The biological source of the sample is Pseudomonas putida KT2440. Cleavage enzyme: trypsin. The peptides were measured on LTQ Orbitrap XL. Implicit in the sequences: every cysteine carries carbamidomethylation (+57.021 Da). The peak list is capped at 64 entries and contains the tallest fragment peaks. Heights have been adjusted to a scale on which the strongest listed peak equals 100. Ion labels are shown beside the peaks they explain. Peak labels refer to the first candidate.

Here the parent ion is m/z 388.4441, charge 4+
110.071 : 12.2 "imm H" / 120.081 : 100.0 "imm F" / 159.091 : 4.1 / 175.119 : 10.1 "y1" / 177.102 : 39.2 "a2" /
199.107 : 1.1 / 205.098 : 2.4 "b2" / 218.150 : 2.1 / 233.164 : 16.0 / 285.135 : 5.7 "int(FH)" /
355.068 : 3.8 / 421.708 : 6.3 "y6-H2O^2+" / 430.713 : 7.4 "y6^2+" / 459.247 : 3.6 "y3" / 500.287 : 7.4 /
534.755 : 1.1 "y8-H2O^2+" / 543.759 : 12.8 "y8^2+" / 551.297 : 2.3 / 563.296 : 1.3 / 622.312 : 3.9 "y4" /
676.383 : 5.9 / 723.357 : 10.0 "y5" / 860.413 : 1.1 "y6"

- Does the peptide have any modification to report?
  None.

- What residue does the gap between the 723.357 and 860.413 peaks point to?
  The gap amounts to 137.056; the matching residue is histidine (H) at residue mass 137.059.

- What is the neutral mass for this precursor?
  1549.747 Da = 4 × (m/z − 1.00728).

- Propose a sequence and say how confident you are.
    GFLFPEHTYFHR | high, 99%

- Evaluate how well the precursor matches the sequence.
  The m/z calculates to 388.4439, so the error is +0.4 ppm.

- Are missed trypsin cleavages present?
  No site was missed.

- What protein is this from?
  Ribonuclease T (rnt, Q88NW8), residues 41 to 52.